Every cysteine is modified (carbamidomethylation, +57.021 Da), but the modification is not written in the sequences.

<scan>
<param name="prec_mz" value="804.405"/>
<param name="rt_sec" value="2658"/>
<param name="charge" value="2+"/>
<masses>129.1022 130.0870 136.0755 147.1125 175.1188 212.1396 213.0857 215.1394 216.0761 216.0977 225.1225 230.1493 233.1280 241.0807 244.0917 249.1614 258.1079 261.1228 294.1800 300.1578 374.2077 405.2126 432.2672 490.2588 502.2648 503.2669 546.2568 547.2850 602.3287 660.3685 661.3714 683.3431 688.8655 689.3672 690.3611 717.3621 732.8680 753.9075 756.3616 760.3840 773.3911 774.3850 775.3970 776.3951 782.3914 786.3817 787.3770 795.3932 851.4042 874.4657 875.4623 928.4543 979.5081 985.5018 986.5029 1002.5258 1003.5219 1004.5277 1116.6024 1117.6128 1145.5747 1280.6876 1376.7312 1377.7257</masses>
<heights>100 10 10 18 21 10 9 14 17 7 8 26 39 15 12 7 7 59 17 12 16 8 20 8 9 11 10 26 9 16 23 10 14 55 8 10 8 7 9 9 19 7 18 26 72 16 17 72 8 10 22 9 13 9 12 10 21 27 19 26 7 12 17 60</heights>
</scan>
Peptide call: [Acetyl]-TVGYTVTAPEDTRR
Estimated probability: 90%
PTMs: acetylation on the N-terminus | Explained intensity: 21% | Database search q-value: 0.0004 | Protein match: Phosphomannomutase 2 (Pmm2, Q9Z2M7) | Organism: Mus musculus | Neutral mass: 1606.795 Da
Ion assignments: y1 (175.12); y3 (432.27); y4 (547.29); y6 (773.39); y10 (1145.57); y12^2 (683.34); y13^2 (732.87); b3 (300.16); b13^2 (717.36); y6-NH3 (756.36); y8-NH3 (928.45); b2-H2O (225.12); b5-H2O (546.26); a2 (215.14); p-H2O^2 (795.39); immonium Y (136.08)

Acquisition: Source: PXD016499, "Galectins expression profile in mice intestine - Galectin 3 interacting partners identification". Taxon: Mus musculus. Recorded for this sample: strain: C57BL/6; material: jejunum enterocytes. The proteins had been digested by trypsin. Fragmented using HCD.